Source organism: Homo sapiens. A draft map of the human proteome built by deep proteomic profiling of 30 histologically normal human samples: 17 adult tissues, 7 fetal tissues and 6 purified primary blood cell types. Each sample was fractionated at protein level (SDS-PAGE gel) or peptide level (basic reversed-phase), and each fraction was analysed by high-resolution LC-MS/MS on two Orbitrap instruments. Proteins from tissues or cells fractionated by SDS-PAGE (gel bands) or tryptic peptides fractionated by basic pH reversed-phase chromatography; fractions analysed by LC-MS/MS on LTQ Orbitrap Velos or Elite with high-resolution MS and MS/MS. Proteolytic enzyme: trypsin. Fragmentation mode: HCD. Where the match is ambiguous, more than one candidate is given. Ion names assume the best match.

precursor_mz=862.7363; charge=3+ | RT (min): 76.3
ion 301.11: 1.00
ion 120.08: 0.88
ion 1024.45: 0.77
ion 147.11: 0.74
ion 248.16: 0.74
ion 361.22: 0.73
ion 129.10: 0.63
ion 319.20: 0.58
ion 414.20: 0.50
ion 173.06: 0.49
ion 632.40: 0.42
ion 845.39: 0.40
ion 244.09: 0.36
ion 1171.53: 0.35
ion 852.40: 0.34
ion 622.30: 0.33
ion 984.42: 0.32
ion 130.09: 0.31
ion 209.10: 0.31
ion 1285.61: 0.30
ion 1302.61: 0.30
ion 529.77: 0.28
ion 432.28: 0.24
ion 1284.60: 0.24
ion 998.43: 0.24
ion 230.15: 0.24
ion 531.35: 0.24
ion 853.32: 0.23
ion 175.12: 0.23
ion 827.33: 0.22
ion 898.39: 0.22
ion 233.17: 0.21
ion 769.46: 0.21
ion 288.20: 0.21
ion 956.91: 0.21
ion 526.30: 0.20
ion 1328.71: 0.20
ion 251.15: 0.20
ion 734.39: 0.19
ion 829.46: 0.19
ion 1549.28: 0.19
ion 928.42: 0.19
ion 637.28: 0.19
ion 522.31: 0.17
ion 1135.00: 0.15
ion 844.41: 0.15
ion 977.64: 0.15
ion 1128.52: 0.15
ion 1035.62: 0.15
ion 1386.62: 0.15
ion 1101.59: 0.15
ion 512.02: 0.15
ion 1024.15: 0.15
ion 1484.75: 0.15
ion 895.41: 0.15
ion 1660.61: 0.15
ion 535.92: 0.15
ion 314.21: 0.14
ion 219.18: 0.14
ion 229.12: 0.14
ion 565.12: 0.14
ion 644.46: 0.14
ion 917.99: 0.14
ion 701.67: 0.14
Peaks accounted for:
147.11	y1
248.16	y2
319.20	y3
432.28	y4
531.35	y5
632.40	y6
769.46	y7
529.77	y9 2+
1302.61	y11
173.06	b1
244.09	b2
301.11	b3
414.20	b4
622.30	b6
895.41	b8
1024.45	b9
1171.53	b10
1284.60	b11
129.10	y1-H2O
130.09	y1-NH3
230.15	y2-H2O
209.10	AH internal
251.15	HL internal
314.21	TVL internal
120.08	immonium F
1285.61	b11 isotope
Peptide call: (+43.01)-EAGLAHLC(+57.02)EFIEDC(+57.02)EHTVLATK
Reliability: very strong, 99%
Molecular formula: C110H172N30O38S2
Precursor error: -0.8 ppm
Explained intensity: 59%
From protein: Coatomer subunit gamma-2 (COPG2, Q9UBF2)
Taxon: Homo sapiens
Precursor neutral mass: 2585.187 Da
Order not shown by the fragments: A5-H6, L7-C8, E12-D13, C14-E15